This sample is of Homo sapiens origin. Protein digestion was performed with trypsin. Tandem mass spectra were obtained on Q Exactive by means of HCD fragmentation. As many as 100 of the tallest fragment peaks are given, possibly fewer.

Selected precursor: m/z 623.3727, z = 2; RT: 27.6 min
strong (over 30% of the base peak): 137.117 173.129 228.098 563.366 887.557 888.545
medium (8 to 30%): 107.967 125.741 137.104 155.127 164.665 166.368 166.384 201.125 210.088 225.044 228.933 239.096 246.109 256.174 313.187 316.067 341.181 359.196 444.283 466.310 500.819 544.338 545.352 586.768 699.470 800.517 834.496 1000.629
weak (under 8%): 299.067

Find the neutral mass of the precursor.
Using (m/z − 1.00728) × 2, the mass is 1244.731 Da.

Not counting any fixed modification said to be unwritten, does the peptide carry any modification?
Yes, the peptide carries a heavy SILAC label on K7 and a heavy SILAC label on K12.

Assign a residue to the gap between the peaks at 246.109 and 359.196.
The interval measures 113.087 and matches leucine or isoleucine (L/I), residue mass 113.084.

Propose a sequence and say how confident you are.
GTSISTK[Label:13C(6)15N(2)]PPLTK[Label:13C(6)15N(2)]
Estimated confidence: secure, 99%
Could also be: n/a

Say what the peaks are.
- 155.127: y1 +K[Label:13C(6)15N(2)]
- 256.174: y2 +T
- 466.310: y4 +PL
- 563.366: y5 +P
- 699.470: y6 +K[Label:13C(6)15N(2)]
- 800.517: y7 +T
- 887.557: y8 +S
- 444.283: y8++
- 1000.629: y9 +I
- 500.819: y9++
- 544.338: y10++ +S
- 246.109: b3 +GTS
- 359.196: b4 +I
- 137.117: y1-H2O
- 545.352: y5-H2O
- 228.098: b3-H2O
- 341.181: b4-H2O
- 173.129: internal SI-CO
- 201.125: internal SI

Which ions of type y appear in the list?
y1, y2, y4, y5, y6, y7, y8, y9 and y10.

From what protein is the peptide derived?
Replication factor C subunit 4 (RFC4, P35249), residues 7 to 18.